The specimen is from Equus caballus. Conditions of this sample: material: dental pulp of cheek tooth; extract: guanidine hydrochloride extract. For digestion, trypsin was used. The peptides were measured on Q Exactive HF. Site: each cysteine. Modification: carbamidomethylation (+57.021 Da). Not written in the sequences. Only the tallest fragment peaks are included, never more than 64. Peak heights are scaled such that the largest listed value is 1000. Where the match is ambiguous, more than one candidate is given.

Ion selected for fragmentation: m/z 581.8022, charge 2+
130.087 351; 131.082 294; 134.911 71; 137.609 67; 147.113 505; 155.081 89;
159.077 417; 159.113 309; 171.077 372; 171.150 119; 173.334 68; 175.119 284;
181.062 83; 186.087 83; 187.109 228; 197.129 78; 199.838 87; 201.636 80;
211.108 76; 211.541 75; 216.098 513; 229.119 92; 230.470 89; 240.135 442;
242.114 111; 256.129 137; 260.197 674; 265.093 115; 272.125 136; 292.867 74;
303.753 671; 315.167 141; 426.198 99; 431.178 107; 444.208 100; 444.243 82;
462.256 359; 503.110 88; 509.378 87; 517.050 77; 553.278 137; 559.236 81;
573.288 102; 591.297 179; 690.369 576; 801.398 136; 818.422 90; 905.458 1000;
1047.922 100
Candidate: ASVSQVESDLK (near certain, 99%)
Modifications: none; Elemental formula: C48H83N13O20; Calculated mass: 1161.5877 Da; Intensity explained: 66%; Protein match: Cytoskeleton associated protein 4 (CKAP4, F6VUR4); Location: 525-535; Species: Equus caballus
Identified fragments: 147.113 [y1], 260.197 [y2], 462.256 [y4], 591.297 [y5], 690.369 [y6], 818.422 [y7], 905.458 [y8], 159.077 [b2], 130.087 [y1-NH3], 444.243 [y4-H2O], 801.398 [y7-NH3], 240.135 [b3-H2O], 131.082 [a2], 573.288 [precursor-NH3++], 159.113 [SV-CO internal], 187.109 [SV internal], 211.108 [VE-H2O internal], 216.098 [SQ internal], 229.119 [VE internal], 315.167 [VSQ internal], 431.178 [VESD internal], 444.208 [SQVE internal]